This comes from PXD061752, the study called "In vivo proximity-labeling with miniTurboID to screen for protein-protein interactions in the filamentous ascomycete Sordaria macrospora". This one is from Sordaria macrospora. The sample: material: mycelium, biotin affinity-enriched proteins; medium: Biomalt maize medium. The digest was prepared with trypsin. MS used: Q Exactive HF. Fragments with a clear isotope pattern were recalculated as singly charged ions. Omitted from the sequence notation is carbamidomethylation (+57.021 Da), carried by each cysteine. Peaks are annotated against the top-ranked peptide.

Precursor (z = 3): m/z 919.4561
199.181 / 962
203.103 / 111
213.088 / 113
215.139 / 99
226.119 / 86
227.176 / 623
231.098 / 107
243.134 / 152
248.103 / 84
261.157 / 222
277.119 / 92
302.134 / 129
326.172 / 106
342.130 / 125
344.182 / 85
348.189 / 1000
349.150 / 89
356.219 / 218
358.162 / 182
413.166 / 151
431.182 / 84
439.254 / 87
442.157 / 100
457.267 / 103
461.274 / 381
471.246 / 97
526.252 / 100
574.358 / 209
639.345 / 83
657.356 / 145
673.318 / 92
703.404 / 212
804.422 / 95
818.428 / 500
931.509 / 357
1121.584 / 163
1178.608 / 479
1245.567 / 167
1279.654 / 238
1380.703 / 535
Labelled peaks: y2 +NK (261.157); y3 +S (348.189); y4 +I (461.274); y5 +L (574.358); y6 +E (703.404); y7 +D (818.428); y8 +L (931.509); y9 +W(kyn) (1121.584); y10 +G (1178.608); y11 +T (1279.654); y12 +T (1380.703); b2 +LL (227.176); b3 +E (356.219); b4 +T (457.267); b7 +EAF (804.422); b4-H2O (439.254); b11-H2O (1245.567); a2 (199.181); internal TT (203.103); internal ET-H2O (213.088); internal TI (215.139); internal ET (231.098); internal LE (243.134); internal GW(kyn) (248.103); internal FE (277.119); internal TEA (302.134); internal LET-H2O (326.172); internal LET (344.182); internal TGW(kyn) (349.150); internal LDE (358.162); internal ETEA (431.182); internal LDEL (471.246)
Peptide: LLETEAFEDNTITTGW(kyn)LDELISNK
Certainty: probable, 90%
Molecular formula: C121H190N28O45 | Mass error: +0.9 ppm | Share of listed intensity explained: 90% | Cleavages seen: 15 of 23 | Protein: Biotin carboxylase (SMACR_09567, A0A8S8ZG96) | Precursor neutral mass: 2755.346 Da | Order taken from the database: E5-F7, E8-I12, N23-K24